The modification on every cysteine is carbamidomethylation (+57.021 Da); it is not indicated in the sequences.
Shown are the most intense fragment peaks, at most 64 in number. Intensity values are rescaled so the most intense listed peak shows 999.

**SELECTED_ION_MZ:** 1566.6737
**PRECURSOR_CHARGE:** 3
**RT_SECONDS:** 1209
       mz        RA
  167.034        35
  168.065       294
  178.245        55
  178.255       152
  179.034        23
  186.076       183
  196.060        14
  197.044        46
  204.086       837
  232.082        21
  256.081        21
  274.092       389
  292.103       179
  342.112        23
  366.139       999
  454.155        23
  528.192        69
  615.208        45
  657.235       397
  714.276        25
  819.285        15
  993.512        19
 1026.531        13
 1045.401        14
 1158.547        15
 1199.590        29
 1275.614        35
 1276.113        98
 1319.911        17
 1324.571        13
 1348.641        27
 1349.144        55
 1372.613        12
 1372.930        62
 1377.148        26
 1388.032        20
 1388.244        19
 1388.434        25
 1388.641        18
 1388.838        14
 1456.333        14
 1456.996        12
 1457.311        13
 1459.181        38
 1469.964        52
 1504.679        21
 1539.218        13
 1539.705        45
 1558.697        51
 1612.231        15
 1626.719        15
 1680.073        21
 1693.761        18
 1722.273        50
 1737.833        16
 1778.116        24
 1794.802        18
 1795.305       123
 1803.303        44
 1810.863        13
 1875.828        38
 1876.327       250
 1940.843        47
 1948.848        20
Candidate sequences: no reliable match

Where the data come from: The origin of the sample is Homo sapiens. Protease for the digest: trypsin. Setup: Orbitrap Fusion Lumos, HCD.